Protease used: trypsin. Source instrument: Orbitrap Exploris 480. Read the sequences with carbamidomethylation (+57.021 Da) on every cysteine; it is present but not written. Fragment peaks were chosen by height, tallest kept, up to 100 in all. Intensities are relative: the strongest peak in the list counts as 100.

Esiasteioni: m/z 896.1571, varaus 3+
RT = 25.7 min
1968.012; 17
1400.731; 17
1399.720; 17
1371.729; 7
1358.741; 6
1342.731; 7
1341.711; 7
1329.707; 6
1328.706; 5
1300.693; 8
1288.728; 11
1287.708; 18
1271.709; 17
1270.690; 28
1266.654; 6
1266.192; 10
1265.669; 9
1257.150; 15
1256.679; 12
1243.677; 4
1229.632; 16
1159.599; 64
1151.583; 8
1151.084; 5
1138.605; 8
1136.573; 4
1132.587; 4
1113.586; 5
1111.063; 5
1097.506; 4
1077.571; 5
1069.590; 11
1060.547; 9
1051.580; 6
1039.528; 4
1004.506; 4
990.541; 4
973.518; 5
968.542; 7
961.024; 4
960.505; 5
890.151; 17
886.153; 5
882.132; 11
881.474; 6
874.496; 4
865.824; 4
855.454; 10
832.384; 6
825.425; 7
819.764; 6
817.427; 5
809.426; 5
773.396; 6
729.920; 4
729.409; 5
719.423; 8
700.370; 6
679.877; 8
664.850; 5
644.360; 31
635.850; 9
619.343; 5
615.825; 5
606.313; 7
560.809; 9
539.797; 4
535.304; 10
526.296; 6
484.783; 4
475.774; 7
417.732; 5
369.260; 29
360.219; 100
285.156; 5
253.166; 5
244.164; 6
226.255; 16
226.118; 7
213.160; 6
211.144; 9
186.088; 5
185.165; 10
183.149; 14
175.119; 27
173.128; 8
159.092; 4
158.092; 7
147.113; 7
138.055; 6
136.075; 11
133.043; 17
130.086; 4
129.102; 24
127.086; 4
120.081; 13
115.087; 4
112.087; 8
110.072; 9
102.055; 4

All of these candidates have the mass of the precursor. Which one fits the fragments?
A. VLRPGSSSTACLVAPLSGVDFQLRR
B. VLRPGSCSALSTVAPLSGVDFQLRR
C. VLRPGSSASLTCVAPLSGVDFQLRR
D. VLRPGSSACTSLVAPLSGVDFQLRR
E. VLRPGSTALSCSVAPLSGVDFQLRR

It is C, VLRPGSSASLTCVAPLSGVDFQLRR.

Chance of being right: 0.99
Peak labels: {"175.119": "y1", "719.423": "y5", "360.219": "y5(2+)", "417.732": "y6(2+)", "990.541": "y8", "1077.571": "y9", "1287.708": "y11", "644.360": "y11(2+)", "1358.741": "y12", "679.877": "y12(2+)", "729.409": "y13(2+)", "809.426": "y14(2+)", "1111.063": "y21(2+)", "1159.599": "y22(2+)", "773.396": "y22(3+)", "213.160": "b2", "369.260": "b3", "855.454": "b9", "968.542": "b10", "484.783": "b10(2+)", "1069.590": "b11", "535.304": "b11(2+)", "1229.632": "b12", "1328.706": "b13", "664.850": "b13(2+)", "1399.720": "b14", "700.370": "b14(2+)", "1968.012": "b20", "1256.679": "b24(2+)", "158.092": "y1-NH3", "817.427": "y6-NH3", "973.518": "y8-NH3", "1060.547": "y9-NH3", "1270.690": "y11-NH3", "635.850": "y11-NH3(2+)", "1341.711": "y12-NH3", "1151.084": "y22-NH3(2+)", "253.166": "b5-H2O(2+)", "475.774": "b10-H2O(2+)", "1051.580": "b11-H2O", "526.296": "b11-H2O(2+)", "606.313": "b12-H2O(2+)", "1113.586": "b22-NH3(2+)", "185.165": "a2", "1300.693": "a13", "1371.729": "a14", "890.151": "parent-H2O(3+)", "183.149": "internal PL-CO", "211.144": "internal PL", "112.087": "imm R-NH3", "120.081": "imm F", "133.043": "imm C(cam)", "1151.583": "y22-NH3(2+) iso1", "1329.707": "b13 iso1", "1400.731": "b14 iso1"}